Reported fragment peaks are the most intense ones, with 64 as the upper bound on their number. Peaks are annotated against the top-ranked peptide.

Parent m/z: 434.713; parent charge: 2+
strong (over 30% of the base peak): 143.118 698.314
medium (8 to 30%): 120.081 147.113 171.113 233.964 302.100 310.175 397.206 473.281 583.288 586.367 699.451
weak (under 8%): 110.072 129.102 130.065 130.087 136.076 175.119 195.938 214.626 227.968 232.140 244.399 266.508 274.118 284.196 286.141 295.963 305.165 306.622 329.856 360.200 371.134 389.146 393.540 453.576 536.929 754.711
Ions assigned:
147.113  y1 +K
310.175  y2 +Y
397.206  y3 +S
583.288  y4 +W
698.314  y5 +D
171.113  b2 +GI
286.141  b3 +D
129.102  y1-H2O
130.087  y1-NH3
143.118  a2
274.118  internal-WS
371.134  internal-DWS-H2O
389.146  internal-DWS
136.076  imm. Y
What it could be: {"GIDWSYK": "almost certain, 99%"}
Modified residues: none; Formula: C41H57N9O12; Theoretical neutral mass: 867.4127 Da; Backbone bonds with an ion: 5 of 6; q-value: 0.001; Measured neutral mass: 867.411 Da
Probably co-isolated: AVILLQGR/2 at m/z 435.28, with y1 175.119, y2 232.140, b3 284.196, y3 360.200, y4 473.281, y5 586.367, y6 699.451

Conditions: Taxon: Arabidopsis thaliana. The sample: strain: Columbia-0; genotype: wild type. Enzyme: trypsin. Acquisition: HCD on Q Exactive HF.